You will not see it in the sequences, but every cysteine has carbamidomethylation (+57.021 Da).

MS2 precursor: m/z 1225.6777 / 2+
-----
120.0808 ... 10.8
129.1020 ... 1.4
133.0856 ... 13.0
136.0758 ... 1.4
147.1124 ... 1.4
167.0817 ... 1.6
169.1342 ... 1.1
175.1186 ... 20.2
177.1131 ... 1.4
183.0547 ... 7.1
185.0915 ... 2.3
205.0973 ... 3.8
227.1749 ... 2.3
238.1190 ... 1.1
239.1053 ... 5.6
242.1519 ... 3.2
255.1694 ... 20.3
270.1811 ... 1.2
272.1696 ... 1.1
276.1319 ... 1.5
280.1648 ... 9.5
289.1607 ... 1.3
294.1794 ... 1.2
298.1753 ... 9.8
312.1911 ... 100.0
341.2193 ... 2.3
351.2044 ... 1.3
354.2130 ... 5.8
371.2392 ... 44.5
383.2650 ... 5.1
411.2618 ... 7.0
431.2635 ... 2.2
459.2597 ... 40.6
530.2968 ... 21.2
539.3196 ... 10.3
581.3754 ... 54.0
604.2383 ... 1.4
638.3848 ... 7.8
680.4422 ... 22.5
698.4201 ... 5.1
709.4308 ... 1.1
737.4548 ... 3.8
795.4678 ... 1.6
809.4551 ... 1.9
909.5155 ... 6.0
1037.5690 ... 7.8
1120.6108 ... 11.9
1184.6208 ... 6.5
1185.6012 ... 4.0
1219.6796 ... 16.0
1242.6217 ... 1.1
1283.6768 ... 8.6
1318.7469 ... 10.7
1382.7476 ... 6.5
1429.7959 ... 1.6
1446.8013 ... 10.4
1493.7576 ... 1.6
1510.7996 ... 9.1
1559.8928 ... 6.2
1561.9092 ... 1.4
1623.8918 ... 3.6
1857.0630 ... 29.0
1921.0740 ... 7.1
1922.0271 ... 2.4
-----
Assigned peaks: y1 = 175.1186; y3 = 371.2392; y5 = 581.3754; y6 = 680.4422; y7 = 795.4678; y8 = 909.5155; y9 = 1037.5690; y11 = 1283.6768; y12 = 1382.7476; y13 = 1510.7996; y14 = 1623.8918; y17 = 1921.0740; b2 = 255.1694; b3 = 312.1911; b4 = 459.2597; b5 = 530.2968; y3-17 = 354.2130; y10-64 = 1120.6108; y11-64 = 1219.6796; y12-64 = 1318.7469; y13-64 = 1446.8013; y14-64 = 1559.8928; y17-64 = 1857.0630; b3-18 = 294.1794; b8-18 = 809.4551; a2 = 227.1749; a4 = 431.2635; int. PS-18 = 167.0817; int. PS = 185.0915; int. GF = 205.0973; int. LQ = 242.1519; int. GFA = 276.1319; int. PSL-18 = 280.1648; int. PSL = 298.1753; int. LQV = 341.2193; int. PSLL = 411.2618; int. PSLLQ = 539.3196; int. PSLLQV = 638.3848; Imm-F = 120.0808
Suggested sequence: (fo)-IIGFAPSLLQVVM(ox)QNDVPIPVR, probability 90%
Modifications: formylation on the N-terminus and oxidation on M13 | Elemental formula: C112H184N28O31S | Precursor mass error: +0.2 ppm | Share of listed intensity explained: 88% | Bonds covered: 15 of 21 | Neutral mass: 2449.341 Da

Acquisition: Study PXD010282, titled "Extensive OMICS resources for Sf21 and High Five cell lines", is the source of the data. Species listed for the study: Spodoptera frugiperda and Trichoplusia ni. Recorded for this sample: strain: Sf21; material: cells; extract: tryptic peptides, high pH reversed-phase prefractionated; method: MaxQuant Andromeda peak list, HCD FTMS. For digestion, trypsin was used. The peak lists were processed by MaxQuant, which moves fragments of known charge to their 1+ m/z.